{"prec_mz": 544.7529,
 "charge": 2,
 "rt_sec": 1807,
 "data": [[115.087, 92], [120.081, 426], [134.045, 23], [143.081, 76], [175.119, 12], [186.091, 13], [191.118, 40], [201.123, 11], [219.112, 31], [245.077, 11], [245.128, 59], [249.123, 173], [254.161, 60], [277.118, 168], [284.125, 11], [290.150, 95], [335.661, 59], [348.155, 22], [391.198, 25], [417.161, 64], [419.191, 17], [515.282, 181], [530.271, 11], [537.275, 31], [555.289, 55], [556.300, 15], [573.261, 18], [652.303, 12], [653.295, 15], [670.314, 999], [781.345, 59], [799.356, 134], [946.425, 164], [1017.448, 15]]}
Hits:
- AAFEPRPGED: 0.99
Precursor mass error: -2.0 ppm
Matched intensity: 88%
Taxon: Homo sapiens
Peak labels: y1 134.045, y4 417.161, y5 573.261, y6 670.314, y6^2+ 335.661, y7 799.356, y8 946.425, b2 143.081, b3 290.150, b4 419.191, y2-H2O 245.077, y6-H2O 652.303, y7-H2O 781.345, a2 115.087, a4 391.198, int. AF-CO 191.118, int. AF 219.112, int. FE-CO 249.123, int. PR 254.161, int. FE 277.118, int. PGE 284.125, int. AFE 348.155, int. FEPR 530.271, int. PRPGE 537.275, Imm-F 120.081

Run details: Species sampled: Homo sapiens. The data were collected using HCD fragmentation.